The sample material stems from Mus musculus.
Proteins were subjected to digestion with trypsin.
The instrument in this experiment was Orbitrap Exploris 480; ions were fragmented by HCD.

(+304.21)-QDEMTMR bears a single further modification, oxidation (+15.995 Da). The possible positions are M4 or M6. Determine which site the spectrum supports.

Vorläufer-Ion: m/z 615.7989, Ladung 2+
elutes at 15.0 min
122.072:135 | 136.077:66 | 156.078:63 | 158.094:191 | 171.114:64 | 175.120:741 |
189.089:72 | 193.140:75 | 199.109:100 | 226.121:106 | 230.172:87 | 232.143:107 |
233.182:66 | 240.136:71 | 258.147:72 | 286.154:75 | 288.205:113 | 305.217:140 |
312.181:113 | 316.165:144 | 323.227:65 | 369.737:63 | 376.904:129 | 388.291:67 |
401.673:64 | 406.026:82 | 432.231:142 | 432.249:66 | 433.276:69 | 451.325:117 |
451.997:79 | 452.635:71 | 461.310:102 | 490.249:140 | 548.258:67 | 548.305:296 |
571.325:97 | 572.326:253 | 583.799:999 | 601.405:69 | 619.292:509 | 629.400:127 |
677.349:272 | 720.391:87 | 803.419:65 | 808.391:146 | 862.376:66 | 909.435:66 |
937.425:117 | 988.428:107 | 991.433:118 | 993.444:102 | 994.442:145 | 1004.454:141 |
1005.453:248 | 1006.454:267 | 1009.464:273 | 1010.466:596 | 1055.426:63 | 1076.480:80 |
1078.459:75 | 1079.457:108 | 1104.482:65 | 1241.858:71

site: M6 | peptide: (+304.21)-QDEMTM(+15.99)R. Checked against b4 at 808.391 and b5 at 909.435: M6 fits, no fit for M4.

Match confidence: probable, 95%
Peaks accounted for: y1 (175.120), b1 (433.276), b2 (548.305), b3 (677.349), b4 (808.391), b5 (909.435), y1-NH3 (158.094), y4-CH4SO (490.249), y5-CH4SO (619.292), p-CH4SO^2 (583.799), intact tag (305.217)